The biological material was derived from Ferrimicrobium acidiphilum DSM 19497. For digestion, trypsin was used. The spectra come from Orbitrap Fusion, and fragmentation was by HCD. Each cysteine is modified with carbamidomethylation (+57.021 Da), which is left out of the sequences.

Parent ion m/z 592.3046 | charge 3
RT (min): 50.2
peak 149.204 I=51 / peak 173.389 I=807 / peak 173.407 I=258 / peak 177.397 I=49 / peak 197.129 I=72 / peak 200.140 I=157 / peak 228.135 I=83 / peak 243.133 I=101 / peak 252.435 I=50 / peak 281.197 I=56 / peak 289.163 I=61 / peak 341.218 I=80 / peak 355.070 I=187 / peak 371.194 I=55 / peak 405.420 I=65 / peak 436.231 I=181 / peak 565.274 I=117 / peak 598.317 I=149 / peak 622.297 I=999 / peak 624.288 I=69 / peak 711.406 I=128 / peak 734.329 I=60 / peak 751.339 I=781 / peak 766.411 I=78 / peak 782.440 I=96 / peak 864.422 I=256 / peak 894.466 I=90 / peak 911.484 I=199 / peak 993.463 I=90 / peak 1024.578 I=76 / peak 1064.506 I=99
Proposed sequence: NLLQELAQ[Deamidated]LEGEFNR (99%)
PTMs: deamidation on Q8; Molecular formula: C77H123N21O27; Theoretical neutral mass: 1773.8897 Da; Error: +1.3 ppm; Explained intensity: 68%; Backbone bonds with an ion: 11 of 14; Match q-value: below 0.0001; From protein: Cell wall synthesis protein Wag31 (divIVA, A0A0D8FTM7); Stretches of unproven order: N1-L2, Q4-E5, N14-R15
Explained peaks: a2 200.140 | b2 228.135 | EL internal 243.133 | y2 289.163 | b3 341.218 | LQE internal 371.194 | y3 436.231 | y4 565.274 | b5 598.317 | y5 622.297 | b6 711.406 | y6 751.339 | b7 782.440 | y7 864.422 | b8-NH3 894.466 | b8 911.484 | y8 993.463 | b9 1024.578 | y9 1064.506